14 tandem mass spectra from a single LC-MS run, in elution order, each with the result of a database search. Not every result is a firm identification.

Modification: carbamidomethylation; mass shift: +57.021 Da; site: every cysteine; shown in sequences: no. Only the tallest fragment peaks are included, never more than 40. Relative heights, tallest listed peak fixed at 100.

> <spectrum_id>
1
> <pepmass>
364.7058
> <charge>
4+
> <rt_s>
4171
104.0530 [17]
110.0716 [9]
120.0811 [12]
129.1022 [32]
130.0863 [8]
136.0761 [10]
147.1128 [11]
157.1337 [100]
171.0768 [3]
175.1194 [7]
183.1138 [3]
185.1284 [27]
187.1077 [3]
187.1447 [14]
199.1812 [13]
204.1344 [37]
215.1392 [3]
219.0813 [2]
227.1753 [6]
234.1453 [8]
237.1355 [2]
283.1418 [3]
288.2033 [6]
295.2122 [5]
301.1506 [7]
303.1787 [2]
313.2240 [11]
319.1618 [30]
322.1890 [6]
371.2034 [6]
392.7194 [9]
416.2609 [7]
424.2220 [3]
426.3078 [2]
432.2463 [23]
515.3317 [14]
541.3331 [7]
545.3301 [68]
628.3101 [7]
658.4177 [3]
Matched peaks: none made
Possible peptides: unassigned

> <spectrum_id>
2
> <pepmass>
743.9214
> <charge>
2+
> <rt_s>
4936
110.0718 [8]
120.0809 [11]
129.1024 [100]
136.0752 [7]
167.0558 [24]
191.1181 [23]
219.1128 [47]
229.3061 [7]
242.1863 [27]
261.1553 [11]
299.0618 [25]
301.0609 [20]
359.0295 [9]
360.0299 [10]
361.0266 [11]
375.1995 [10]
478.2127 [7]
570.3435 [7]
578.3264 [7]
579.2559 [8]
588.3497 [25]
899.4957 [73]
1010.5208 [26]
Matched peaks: 120.0809 is immonium F, 129.1024 is y1-H2O, 191.1181 is a2, 219.1128 is b2, 242.1863 is internal LK, 261.1553 is y2, 375.1995 is y3, 570.3435 is b5-H2O, 578.3264 is y10^2, 588.3497 is b5, 899.4957 is y8, 1010.5208 is y9-NH3
Possible peptides: {"AFLKQPTVNLNNK": "fairly high, 90%"}
Calculated mass: 1485.8304 Da
Matched intensity: 73%
Source protein: Small ribosomal subunit protein uS17 (rps-11, Q20206)

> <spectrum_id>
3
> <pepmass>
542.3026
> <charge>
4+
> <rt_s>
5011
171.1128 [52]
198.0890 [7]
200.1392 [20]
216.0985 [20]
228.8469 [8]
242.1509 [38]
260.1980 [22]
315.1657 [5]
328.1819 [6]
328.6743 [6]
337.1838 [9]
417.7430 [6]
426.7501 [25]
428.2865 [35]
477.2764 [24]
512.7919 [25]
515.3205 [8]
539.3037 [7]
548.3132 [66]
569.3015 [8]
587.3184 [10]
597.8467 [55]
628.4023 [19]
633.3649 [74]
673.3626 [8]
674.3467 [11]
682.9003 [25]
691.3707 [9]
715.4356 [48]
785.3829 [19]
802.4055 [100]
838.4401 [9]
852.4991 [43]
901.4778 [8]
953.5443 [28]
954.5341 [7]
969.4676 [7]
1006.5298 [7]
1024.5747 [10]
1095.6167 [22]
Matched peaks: 171.1128 is internal VA, 198.0890 is internal SQ-H2O, 200.1392 is b2, 216.0985 is internal SQ, 242.1509 is internal AVA, 260.1980 is y2, 315.1657 is internal SQV, 328.6743 is b7-H2O^2, 417.7430 is y8-H2O^2, 426.7501 is y8^2, 428.2865 is y4, 477.2764 is y9^2, 512.7919 is y10^2, 515.3205 is y5, 539.3037 is y11-H2O^2, 548.3132 is y11^2, 569.3015 is b6-H2O, 587.3184 is b6, 597.8467 is y12^2, 628.4023 is y6, 633.3649 is y13^2, 674.3467 is b7, 682.9003 is y14^2, 715.4356 is y7, 785.3829 is b8-NH3, 802.4055 is b8, 852.4991 is y8, 901.4778 is b9, 953.5443 is y9, 1024.5747 is y10, 1095.6167 is y11
Possible peptides: {"AKVNSSSQVAVAATHSLSPALK": "high, 99%"}
Calculated mass: 2165.1804 Da
Matched intensity: 92%
Source protein: Probable voltage-dependent anion-selective channel (vdac-1, Q21752)

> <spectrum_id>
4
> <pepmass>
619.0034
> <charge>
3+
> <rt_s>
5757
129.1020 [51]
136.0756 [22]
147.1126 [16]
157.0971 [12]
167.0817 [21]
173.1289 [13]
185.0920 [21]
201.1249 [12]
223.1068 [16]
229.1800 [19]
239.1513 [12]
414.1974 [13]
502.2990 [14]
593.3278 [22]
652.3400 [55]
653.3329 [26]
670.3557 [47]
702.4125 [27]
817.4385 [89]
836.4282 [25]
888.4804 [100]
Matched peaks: 129.1020 is y1-H2O, 147.1126 is y1, 157.0971 is internal PS-CO, 167.0817 is internal PS-H2O, 173.1289 is internal SI-CO, 185.0920 is internal PS, 201.1249 is internal SI, 239.1513 is b2-H2O, 502.2990 is y4, 593.3278 is y11^2, 652.3400 is b7-H2O, 653.3329 is b7-NH3, 670.3557 is b7, 702.4125 is y6, 817.4385 is y7, 836.4282 is b9-H2O, 888.4804 is y8
Possible peptides: {"QKAEAAAPSIADSLNQLK": "fairly high, 90%"}
Calculated mass: 1853.9847 Da
Matched intensity: 89%
Source protein: Carbonic anhydrase (cah-6, O02637)

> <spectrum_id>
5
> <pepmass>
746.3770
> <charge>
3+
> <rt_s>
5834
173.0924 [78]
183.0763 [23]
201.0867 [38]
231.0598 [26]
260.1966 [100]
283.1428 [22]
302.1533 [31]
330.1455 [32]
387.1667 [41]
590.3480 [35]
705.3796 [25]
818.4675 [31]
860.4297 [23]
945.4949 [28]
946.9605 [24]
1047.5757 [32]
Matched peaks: 173.0924 is a2, 183.0763 is b2-H2O, 201.0867 is b2, 260.1966 is y2, 302.1533 is internal GIM, 330.1455 is b3-H2O, 387.1667 is b4-H2O, 590.3480 is y5, 705.3796 is y6, 818.4675 is y7, 860.4297 is y15^2, 945.4949 is y17^2
Possible peptides: {"EAFGIMDQNKDGIIDKSDLK": "fairly high, 90%"}
Calculated mass: 2236.1045 Da
Matched intensity: 82%

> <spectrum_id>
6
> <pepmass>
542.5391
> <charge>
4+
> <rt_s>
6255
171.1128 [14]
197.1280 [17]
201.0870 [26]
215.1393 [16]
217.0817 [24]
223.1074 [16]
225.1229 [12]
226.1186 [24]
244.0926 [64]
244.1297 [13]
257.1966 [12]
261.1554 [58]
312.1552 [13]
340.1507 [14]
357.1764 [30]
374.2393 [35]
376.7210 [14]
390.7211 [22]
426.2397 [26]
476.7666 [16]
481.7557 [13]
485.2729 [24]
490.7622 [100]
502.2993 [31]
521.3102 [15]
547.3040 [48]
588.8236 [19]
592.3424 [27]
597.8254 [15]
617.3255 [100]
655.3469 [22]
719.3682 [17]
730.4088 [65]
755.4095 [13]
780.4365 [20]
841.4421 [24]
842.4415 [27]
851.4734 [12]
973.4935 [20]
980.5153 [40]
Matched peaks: 171.1128 is internal AV, 197.1280 is internal LT-H2O, 201.0870 is internal AE, 215.1393 is internal LT, 217.0817 is internal TD, 244.0926 is internal DQ, 244.1297 is y2-NH3, 257.1966 is b2, 261.1554 is y2, 357.1764 is internal DQL, 374.2393 is y3, 390.7211 is b7^2, 426.2397 is b8^2, 481.7557 is b9-H2O^2, 485.2729 is y4-NH3, 490.7622 is b9^2, 502.2993 is y4, 547.3040 is b10^2, 588.8236 is b11-H2O^2, 597.8254 is b11^2, 617.3255 is y5, 655.3469 is b12^2, 719.3682 is b13^2, 730.4088 is y6, 780.4365 is b7, 841.4421 is y7-NH3, 851.4734 is b8, 973.4935 is y8, 980.5153 is b9
Possible peptides: {"KKHTDAVAELTDQLDQLNK": "high, 99%"}
Calculated mass: 2166.1281 Da
Matched intensity: 83%
Source protein: Myosin-4 (unc-54, P02566)

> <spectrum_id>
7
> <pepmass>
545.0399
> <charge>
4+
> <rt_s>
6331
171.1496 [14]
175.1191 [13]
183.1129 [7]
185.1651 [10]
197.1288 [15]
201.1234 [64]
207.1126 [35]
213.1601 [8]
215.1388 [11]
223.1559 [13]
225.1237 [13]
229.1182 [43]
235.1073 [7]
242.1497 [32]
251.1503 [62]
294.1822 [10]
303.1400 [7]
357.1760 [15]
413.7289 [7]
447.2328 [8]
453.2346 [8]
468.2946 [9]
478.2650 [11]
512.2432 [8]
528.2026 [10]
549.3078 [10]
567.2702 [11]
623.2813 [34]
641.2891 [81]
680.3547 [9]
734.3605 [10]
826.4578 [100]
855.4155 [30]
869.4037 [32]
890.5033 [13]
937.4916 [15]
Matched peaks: 183.1129 is internal LS-H2O, 201.1234 is internal LS, 223.1559 is a2, 229.1182 is internal ID, 242.1497 is internal LQ, 251.1503 is b2, 357.1760 is internal DLQ, 413.7289 is y7^2, 468.2946 is y4, 512.2432 is b5, 567.2702 is internal PFNHA, 623.2813 is b6-H2O, 641.2891 is b6, 680.3547 is internal PFNHAI, 826.4578 is y7, 855.4155 is b15^2, 869.4037 is b8, 937.4916 is y8-NH3
Possible peptides: {"HLSSSEIDLQLQPFNHAIK": "fairly high, 90%"}
Calculated mass: 2176.1277 Da
Matched intensity: 73%
Source protein: SH3 domain-containing GRB2-like protein (dnbp-1, G5ECK4)

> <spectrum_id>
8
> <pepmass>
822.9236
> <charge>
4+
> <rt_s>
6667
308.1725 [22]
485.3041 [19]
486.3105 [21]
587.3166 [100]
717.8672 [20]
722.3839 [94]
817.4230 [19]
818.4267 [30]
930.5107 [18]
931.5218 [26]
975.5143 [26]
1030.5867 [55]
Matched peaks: 308.1725 is b3, 587.3166 is y6, 722.3839 is b7, 818.4267 is p-H2O^4, 975.5143 is y9
Possible peptides: {"HGLVTVDPTNEKFDPNLHEAVFQIPSANAK": "low, 60%", "anything else": "low, 40%"}

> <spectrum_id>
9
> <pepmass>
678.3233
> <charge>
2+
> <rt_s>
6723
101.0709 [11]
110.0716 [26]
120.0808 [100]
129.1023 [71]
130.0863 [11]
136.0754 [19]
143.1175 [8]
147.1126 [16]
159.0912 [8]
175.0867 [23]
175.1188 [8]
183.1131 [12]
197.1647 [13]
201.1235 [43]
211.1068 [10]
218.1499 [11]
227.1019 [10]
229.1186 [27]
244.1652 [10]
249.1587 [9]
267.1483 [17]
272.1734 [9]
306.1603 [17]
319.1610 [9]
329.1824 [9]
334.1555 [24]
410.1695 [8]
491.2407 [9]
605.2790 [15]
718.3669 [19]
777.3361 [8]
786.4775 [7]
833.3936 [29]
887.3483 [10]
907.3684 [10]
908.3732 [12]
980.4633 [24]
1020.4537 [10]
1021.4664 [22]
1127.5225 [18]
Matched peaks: 101.0709 is immonium Q, 120.0808 is immonium F, 175.1188 is y1, 201.1235 is a2, 211.1068 is b2-H2O, 229.1186 is b2, 306.1603 is y2, 410.1695 is internal FFD, 491.2407 is y4, 605.2790 is y5, 718.3669 is y6, 833.3936 is y7, 980.4633 is y8, 1127.5225 is y9
Possible peptides: {"EVFFDLNGQMR": "high, 99%"}
Calculated mass: 1354.6340 Da
Matched intensity: 46%
Source protein: Pyruvate carboxylase 1 (pyc-1, O17732)

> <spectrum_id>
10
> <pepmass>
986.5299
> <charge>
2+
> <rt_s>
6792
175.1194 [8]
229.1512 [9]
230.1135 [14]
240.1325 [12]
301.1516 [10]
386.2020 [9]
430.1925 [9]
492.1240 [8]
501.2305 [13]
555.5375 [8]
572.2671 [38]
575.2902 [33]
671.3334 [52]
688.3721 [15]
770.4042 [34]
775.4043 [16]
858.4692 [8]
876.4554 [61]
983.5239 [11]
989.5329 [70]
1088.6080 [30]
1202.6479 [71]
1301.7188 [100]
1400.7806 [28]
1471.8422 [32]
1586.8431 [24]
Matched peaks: 175.1194 is y1, 230.1135 is a3, 386.2020 is b4, 430.1925 is internal GEKD, 501.2305 is b5, 572.2671 is b6, 575.2902 is y5, 671.3334 is b7, 688.3721 is y6, 770.4042 is b8, 775.4043 is y7, 876.4554 is y8, 983.5239 is b10, 989.5329 is y9, 1088.6080 is y10, 1202.6479 is y11, 1301.7188 is y12, 1400.7806 is y13, 1471.8422 is y14, 1586.8431 is y15
Possible peptides: {"AGEKDAVVNVITSISNAQR": "high, 99%"}
Calculated mass: 1971.0385 Da
Matched intensity: 92%
Source protein: Annexin (nex-1, G5EEA8)

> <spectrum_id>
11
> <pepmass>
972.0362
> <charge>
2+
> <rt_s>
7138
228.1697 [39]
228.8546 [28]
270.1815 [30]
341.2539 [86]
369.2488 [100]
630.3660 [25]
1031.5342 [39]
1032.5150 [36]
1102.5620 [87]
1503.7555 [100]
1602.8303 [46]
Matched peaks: 228.1697 is b2, 341.2539 is b3, 1031.5342 is y9, 1102.5620 is y10, 1503.7555 is y14, 1602.8303 is y15
Possible peptides: {"VKLVSSNIAGEDIDELLK": "fairly high, 90%"}
Calculated mass: 1942.0623 Da
Matched intensity: 65%
Source protein: AIP3 domain-containing protein (C14F11.4, B3WFT8)

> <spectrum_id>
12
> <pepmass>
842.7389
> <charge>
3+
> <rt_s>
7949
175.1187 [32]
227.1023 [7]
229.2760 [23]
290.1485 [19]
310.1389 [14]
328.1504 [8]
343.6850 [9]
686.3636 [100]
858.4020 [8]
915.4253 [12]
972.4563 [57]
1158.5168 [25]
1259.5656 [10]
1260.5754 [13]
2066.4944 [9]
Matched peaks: 175.1187 is y1, 227.1023 is internal PE, 290.1485 is y2, 310.1389 is b3-H2O, 328.1504 is b3, 343.6850 is y5^2, 686.3636 is y5, 858.4020 is y7, 915.4253 is y8, 972.4563 is y9, 1158.5168 is y11, 1259.5656 is y12, 1260.5754 is y12 13C
Possible peptides: {"ETPAPETSIIDLTGEGGGDPLWDR": "fairly high, 90%"}
Calculated mass: 2525.1922 Da
Matched intensity: 91%
Source protein: RAVE complex protein Rav1 C-terminal domain-containing protein (rbc-1, A0A4V0IKJ4)

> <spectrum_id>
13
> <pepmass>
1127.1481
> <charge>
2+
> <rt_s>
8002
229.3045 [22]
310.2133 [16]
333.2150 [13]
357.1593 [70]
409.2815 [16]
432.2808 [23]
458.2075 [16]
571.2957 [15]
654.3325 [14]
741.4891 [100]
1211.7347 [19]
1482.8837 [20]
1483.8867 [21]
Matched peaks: 310.2133 is internal PIV, 333.2150 is y3, 357.1593 is internal PMQ, 409.2815 is internal PIVV, 432.2808 is y4, 458.2075 is internal PMQT, 741.4891 is y7, 1211.7347 is y12, 1482.8837 is y15, 1483.8867 is y15 13C
Possible peptides: {"SIPMQTLTAVQTAGIPIVVVSK": "low, 60%", "anything else": "low, 40%"}

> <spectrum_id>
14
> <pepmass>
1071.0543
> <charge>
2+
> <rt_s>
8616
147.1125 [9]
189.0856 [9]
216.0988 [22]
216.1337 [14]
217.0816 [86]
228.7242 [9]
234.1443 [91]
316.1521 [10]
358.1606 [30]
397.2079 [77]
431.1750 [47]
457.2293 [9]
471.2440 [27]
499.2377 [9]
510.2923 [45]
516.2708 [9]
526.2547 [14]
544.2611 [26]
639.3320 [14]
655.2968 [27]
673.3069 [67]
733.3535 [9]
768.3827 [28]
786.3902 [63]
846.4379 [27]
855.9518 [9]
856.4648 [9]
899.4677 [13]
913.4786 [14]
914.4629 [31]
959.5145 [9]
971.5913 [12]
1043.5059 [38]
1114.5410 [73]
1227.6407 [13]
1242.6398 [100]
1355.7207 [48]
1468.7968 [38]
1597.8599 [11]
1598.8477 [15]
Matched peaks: 147.1125 is y1, 189.0856 is a2, 216.1337 is y2-H2O, 217.0816 is b2, 234.1443 is y2, 316.1521 is b3, 358.1606 is internal DLE, 397.2079 is y3, 431.1750 is b4, 457.2293 is internal EVDL, 471.2440 is internal DLEL, 510.2923 is y4, 526.2547 is b5-H2O, 544.2611 is b5, 639.3320 is y5, 655.2968 is b6-H2O, 673.3069 is b6, 768.3827 is b7-H2O, 786.3902 is b7, 899.4677 is b8, 913.4786 is y15^2, 914.4629 is y7, 1043.5059 is y8, 1114.5410 is y9, 1227.6407 is b11, 1242.6398 is y10, 1355.7207 is y11, 1468.7968 is y12, 1597.8599 is y13
Possible peptides: {"SEVDLELIKAEFQELYSK": "high, 99%"}
Calculated mass: 2140.0940 Da
Matched intensity: 89%
Source protein: Annexin (nex-1, G5EEA8)

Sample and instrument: Material from Caenorhabditis elegans was analysed. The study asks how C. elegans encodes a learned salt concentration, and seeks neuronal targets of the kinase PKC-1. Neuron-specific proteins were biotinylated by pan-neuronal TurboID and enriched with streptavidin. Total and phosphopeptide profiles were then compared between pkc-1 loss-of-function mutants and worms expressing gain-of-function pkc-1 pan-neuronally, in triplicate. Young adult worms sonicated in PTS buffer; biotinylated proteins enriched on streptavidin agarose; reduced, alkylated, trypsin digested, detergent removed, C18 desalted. The sample: material: whole animals, neuronal proteins labelled by TurboID; genotype: pan-neuronal pkc-1(A160E) gain of function; pan-neuronal TurboID; time: young adult; extract: streptavidin-enriched proteins, total peptides. Peptides were generated by digestion with trypsin. Fragmentation: HCD; instrument: Q Exactive HF.